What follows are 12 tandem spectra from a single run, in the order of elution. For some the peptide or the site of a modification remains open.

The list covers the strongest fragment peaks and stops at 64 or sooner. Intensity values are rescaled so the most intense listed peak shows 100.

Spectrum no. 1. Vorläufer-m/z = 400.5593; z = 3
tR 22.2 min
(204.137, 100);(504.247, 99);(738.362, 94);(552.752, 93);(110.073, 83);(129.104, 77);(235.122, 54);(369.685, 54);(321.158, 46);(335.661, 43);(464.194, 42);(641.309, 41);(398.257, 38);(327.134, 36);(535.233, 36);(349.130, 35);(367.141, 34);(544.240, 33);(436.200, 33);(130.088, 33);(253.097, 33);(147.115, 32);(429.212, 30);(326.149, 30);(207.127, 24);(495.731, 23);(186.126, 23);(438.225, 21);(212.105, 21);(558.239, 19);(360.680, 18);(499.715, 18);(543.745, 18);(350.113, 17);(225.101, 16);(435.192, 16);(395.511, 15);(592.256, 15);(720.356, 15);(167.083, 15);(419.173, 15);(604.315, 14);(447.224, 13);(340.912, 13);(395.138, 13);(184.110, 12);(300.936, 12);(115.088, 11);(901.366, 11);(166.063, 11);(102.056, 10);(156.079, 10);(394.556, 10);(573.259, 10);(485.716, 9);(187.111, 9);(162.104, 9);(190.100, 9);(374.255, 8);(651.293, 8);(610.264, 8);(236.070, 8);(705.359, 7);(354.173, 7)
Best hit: RLGAPTDDAKR - uncertain
Identified fragments: [(374.26, "y3"), (394.56, "precursor-18(3+)"), (398.26, "b4"), (604.32, "y5"), (705.36, "y6")]

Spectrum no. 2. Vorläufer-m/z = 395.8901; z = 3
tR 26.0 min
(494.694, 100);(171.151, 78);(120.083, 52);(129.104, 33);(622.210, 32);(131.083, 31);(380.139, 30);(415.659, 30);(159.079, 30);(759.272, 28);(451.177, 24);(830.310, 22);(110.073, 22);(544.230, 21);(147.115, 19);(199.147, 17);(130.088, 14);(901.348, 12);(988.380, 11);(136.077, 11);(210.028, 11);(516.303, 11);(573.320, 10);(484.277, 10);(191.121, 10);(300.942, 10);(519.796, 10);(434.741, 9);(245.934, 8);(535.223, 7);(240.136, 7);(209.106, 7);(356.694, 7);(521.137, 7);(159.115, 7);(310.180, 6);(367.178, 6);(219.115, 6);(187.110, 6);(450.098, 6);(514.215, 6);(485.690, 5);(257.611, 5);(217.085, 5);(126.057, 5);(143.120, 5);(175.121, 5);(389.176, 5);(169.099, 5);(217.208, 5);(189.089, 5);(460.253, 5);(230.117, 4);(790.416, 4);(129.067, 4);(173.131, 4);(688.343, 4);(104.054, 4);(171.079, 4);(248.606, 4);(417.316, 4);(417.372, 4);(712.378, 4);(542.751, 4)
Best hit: FAVGVHGDQKK - favoured
Identified fragments: [(110.07, "immonium H"), (120.08, "immonium F"), (129.10, "y1-18"), (130.09, "y1-17"), (147.12, "y1"), (191.12, "a2"), (219.12, "b2"), (356.69, "y6(2+)"), (434.74, "y8(2+)"), (484.28, "y9(2+)"), (519.80, "y10(2+)"), (712.38, "y6")]

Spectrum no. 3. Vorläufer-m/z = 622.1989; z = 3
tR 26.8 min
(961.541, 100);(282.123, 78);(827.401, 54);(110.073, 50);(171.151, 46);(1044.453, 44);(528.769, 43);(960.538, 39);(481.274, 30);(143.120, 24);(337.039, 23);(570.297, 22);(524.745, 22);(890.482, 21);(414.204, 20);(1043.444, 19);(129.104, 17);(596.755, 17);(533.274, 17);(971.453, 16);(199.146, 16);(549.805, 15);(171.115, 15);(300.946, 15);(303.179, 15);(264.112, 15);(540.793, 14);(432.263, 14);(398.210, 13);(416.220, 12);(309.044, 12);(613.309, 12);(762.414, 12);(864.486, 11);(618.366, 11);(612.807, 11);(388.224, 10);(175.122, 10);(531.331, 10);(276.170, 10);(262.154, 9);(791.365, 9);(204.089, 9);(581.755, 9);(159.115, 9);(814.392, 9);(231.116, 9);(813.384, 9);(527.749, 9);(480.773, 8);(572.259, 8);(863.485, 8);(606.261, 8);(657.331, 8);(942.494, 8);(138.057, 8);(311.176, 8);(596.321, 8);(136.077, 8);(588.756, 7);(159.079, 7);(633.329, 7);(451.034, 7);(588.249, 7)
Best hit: unassigned

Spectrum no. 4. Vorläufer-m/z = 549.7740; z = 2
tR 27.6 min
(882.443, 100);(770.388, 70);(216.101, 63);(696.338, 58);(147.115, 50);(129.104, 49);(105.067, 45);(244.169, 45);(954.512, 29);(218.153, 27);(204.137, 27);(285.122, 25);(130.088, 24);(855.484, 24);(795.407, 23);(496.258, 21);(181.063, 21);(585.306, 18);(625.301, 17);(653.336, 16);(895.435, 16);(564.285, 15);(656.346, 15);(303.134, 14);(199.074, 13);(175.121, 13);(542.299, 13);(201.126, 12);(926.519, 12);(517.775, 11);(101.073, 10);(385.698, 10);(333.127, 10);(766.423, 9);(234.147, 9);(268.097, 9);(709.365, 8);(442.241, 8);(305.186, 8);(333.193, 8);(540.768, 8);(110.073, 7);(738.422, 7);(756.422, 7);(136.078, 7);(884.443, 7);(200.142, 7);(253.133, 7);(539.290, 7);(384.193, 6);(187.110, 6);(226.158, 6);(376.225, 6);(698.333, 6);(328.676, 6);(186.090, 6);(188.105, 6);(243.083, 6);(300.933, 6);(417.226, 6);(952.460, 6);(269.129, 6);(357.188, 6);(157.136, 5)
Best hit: no confident match

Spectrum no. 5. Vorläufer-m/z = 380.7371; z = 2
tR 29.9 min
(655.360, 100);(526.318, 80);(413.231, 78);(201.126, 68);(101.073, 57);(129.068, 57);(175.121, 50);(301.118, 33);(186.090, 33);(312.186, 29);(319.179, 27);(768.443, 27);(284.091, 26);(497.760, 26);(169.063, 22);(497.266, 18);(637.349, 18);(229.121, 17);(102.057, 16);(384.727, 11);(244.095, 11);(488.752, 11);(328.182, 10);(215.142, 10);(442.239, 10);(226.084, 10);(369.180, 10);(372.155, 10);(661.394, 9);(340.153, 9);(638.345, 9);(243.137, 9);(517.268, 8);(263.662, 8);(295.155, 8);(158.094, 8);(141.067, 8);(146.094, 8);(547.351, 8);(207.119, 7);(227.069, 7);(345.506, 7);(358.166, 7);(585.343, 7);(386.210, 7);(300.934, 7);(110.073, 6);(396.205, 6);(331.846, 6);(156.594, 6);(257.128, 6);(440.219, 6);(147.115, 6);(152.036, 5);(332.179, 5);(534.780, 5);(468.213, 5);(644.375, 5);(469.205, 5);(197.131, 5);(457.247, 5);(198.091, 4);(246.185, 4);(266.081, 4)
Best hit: VNTSIVK - uncertain
Identified fragments: [(147.12, "y1"), (215.14, "y4-17(2+)"), (246.19, "y2"), (497.27, "b5-18"), (547.35, "y5"), (661.39, "y6")]

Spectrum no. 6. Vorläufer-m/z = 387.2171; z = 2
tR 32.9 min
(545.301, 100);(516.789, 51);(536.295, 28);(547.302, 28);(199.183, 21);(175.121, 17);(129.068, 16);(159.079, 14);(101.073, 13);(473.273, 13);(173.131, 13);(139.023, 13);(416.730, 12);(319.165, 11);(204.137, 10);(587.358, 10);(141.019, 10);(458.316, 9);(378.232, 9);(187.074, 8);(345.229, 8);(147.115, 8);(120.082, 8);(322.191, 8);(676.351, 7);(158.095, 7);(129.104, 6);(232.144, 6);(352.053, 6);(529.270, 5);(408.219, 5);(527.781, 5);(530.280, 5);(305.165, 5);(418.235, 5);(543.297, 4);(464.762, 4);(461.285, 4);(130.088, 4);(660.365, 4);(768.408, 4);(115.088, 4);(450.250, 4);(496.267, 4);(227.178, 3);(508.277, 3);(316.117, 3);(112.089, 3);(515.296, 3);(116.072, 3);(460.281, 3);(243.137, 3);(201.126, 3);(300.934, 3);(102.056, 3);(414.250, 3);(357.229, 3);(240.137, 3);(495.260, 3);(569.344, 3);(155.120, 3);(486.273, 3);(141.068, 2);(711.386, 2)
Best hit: DAEIIGR - favoured
Identified fragments: [(102.06, "immonium E"), (112.09, "immonium R-17"), (158.10, "y1-17"), (159.08, "a2"), (175.12, "y1"), (187.07, "b2"), (232.14, "y2"), (316.12, "b3"), (345.23, "y3"), (458.32, "y4"), (569.34, "y5-18"), (587.36, "y5")]

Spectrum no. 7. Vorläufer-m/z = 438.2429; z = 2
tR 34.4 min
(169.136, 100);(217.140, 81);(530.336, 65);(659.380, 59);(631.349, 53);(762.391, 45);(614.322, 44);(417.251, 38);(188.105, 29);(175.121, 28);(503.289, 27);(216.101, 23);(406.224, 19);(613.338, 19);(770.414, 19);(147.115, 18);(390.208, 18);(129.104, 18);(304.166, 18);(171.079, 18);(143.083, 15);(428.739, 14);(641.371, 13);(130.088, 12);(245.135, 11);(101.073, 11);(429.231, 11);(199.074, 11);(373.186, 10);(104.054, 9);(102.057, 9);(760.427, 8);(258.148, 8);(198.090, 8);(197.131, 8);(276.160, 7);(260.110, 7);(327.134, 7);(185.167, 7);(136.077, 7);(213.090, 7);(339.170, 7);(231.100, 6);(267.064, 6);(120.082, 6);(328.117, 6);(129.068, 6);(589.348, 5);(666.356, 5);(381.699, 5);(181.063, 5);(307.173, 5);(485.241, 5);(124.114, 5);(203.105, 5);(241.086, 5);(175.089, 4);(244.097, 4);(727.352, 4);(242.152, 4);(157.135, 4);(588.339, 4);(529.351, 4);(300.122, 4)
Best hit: LMQLNEK - probable
Calculated monoisotopic mass: 874.4582 Da
Explained intensity: 38%
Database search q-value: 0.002
Identified fragments: [(101.07, "immonium Q"), (102.06, "immonium E"), (104.05, "immonium M"), (129.10, "y1-18"), (130.09, "y1-17"), (147.12, "y1"), (217.14, "a2"), (245.14, "b2"), (258.15, "y2-18"), (276.16, "y2"), (307.17, "y5-18(2+)"), (373.19, "y6-17(2+)"), (381.70, "y6(2+)"), (485.24, "int(QLNE)"), (503.29, "y4"), (613.34, "y5-18"), (614.32, "y5-17"), (631.35, "y5"), (762.39, "y6")]
Likely also present: NTELLER (2+), giving y1 175.12, b2 216.10, y2 304.17, y3 417.25, y4 530.34, y5 659.38, y6 760.43

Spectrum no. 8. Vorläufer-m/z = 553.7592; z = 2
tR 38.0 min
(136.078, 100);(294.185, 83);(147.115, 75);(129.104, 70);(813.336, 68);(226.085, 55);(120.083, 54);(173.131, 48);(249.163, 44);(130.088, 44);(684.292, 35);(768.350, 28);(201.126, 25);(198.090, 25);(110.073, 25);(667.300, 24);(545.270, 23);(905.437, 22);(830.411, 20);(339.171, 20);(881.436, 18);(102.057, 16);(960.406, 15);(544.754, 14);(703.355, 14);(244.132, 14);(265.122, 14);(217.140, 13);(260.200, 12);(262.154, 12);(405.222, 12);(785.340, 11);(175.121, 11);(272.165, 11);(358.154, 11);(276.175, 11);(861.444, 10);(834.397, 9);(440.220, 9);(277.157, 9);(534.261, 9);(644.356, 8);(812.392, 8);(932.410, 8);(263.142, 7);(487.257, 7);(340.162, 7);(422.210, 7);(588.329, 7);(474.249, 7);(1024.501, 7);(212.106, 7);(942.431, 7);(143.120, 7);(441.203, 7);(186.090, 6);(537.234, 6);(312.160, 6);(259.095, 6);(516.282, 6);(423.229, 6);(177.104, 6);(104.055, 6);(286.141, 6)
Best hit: M(+15.99)ENQFFFK - uncertain
Identified fragments: [(102.06, "immonium E"), (104.06, "immonium M"), (120.08, "immonium F"), (129.10, "y1-18"), (130.09, "y1-17"), (147.12, "y1"), (276.18, "y2-18"), (277.16, "y2-17"), (294.19, "y2"), (544.75, "precursor-18(2+)"), (588.33, "y4"), (785.34, "a6"), (813.34, "b6"), (932.41, "a7"), (960.41, "b7")]

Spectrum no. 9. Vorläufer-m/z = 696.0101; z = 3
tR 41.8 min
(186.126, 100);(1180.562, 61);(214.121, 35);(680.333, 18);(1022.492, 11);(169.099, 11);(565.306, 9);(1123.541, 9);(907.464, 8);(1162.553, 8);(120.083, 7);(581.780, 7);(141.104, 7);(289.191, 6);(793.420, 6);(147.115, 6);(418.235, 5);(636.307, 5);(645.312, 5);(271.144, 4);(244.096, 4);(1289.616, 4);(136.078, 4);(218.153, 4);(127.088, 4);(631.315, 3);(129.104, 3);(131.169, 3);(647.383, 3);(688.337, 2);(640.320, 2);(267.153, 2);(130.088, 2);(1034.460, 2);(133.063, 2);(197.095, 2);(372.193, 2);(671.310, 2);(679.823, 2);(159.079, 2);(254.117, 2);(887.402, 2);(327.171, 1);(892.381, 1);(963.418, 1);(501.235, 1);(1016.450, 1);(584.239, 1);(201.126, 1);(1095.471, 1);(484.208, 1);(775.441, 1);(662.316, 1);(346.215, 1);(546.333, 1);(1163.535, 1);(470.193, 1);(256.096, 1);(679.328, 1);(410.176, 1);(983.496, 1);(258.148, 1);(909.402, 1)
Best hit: EVTHEYQFNYQTSLAQK - probable
Calculated monoisotopic mass: 2084.9803 Da
Explained intensity: 8%
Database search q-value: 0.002
Identified fragments: [(120.08, "immonium F"), (129.10, "y1-18"), (130.09, "y1-17"), (136.08, "immonium Y"), (147.12, "y1"), (201.13, "a2"), (258.15, "y2-17"), (346.22, "y3"), (546.33, "y5"), (647.38, "y6"), (775.44, "y7"), (887.40, "b7")]

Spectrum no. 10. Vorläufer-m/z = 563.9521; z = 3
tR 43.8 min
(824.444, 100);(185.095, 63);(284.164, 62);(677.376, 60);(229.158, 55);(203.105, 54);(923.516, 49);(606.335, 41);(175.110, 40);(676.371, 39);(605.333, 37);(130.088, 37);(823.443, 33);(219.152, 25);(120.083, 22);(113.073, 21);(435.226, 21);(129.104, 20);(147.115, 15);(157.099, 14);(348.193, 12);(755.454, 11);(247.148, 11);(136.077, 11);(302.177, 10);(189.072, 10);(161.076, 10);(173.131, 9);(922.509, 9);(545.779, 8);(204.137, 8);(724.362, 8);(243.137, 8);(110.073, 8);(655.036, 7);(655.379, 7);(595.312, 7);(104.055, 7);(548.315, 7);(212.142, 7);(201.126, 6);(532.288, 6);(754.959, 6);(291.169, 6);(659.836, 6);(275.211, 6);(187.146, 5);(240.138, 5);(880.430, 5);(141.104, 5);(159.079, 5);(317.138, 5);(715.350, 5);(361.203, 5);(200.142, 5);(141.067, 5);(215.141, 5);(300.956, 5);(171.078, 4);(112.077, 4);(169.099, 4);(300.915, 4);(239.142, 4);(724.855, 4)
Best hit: no reliable match

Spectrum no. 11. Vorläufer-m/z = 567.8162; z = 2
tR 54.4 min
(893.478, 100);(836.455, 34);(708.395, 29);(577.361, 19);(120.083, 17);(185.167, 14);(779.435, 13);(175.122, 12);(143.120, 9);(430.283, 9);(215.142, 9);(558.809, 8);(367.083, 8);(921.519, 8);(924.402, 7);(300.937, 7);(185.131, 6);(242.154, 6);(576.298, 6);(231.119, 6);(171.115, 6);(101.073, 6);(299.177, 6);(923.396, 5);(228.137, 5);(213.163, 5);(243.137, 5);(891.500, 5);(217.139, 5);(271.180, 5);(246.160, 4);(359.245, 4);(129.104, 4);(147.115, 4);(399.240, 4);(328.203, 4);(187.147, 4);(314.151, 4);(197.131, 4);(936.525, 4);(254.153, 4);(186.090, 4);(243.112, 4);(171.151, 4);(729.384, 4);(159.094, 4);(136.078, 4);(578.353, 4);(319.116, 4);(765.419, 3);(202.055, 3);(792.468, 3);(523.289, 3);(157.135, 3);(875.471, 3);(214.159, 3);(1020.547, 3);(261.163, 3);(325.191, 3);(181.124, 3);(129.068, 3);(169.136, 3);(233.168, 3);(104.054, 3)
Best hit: none found

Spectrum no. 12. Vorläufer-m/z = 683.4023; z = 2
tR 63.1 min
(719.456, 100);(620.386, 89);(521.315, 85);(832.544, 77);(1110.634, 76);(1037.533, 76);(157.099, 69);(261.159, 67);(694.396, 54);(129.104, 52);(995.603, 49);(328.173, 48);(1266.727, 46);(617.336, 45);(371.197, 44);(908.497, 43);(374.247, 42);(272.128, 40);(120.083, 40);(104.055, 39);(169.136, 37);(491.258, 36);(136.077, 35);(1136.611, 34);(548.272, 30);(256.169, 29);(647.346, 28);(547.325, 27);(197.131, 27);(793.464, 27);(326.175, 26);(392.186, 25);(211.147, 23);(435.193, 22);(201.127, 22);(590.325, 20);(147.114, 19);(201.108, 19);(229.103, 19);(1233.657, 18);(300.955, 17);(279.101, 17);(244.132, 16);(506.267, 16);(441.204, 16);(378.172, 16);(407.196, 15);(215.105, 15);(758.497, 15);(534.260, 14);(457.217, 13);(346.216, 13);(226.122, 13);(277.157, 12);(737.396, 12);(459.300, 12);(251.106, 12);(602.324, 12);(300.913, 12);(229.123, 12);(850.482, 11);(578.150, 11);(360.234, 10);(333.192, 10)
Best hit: no reliable match

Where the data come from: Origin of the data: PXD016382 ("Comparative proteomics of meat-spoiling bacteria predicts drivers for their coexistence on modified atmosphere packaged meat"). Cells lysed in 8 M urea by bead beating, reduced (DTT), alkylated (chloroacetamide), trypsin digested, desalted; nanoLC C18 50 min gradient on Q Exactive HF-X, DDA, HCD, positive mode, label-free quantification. Experimental condition: material: bacterial cells; medium: meat simulation medium; time: exponential growth phase. The digestion used trypsin. Fragmentation by HCD; spectra measured on Q Exactive HF-X.